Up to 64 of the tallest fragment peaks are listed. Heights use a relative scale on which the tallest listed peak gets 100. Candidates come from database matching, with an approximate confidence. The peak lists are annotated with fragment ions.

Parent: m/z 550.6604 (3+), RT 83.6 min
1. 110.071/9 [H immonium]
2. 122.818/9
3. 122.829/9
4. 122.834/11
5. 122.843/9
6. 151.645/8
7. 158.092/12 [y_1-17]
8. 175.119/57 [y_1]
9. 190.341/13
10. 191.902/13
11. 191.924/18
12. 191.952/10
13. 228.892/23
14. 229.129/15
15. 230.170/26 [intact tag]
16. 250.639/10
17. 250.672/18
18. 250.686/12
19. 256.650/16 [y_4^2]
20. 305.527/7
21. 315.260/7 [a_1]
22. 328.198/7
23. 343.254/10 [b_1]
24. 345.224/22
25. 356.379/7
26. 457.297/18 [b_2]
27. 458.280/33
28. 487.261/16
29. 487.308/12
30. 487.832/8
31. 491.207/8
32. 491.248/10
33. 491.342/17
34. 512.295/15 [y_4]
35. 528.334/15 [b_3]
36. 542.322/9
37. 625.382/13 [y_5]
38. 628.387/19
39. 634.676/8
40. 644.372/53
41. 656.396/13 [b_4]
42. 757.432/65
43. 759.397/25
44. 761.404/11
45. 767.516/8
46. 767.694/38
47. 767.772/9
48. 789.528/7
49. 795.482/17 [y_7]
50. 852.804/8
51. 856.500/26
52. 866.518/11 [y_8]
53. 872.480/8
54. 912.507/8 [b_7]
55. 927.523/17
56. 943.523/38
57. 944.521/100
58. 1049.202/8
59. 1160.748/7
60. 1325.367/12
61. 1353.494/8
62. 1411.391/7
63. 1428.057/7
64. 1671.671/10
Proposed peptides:
1. [TMT6plex]-LNAQQAGLLHSIR	99%
Modifications: a TMT 6/10/11-plex tag on the N-terminus; Calculated mass: 1648.9576 Da; Precursor mass error: +1.1 ppm; Bonds covered: 10 of 12; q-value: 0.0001; Order not shown by the fragments: H10-I12
Probable second peptide in the scan: [TMT6plex]-IDGLEVAR (2+, m/z 551.33): 345.224 = y_3, 458.280 = b_2, 628.387 = b_4, 644.372 = y_6, 757.432 = b_5, 759.397 = y_7, 856.500 = b_6

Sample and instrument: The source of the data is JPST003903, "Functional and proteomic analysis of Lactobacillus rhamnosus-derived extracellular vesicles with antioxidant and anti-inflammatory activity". This one is from Lacticaseibacillus rhamnosus. Sample conditions: strain: BS-Pro-8 (KCTC 15876BP); material: bacterial vesicles (extracellular vesicles and cell-derived vesicles, pooled); method: TMT 6-plex, nano-LC C18, Orbitrap Exploris 480; tmt channels: extracellular vesicles and cell-derived vesicles. Cleaved with trypsin. Peptides were fragmented with HCD.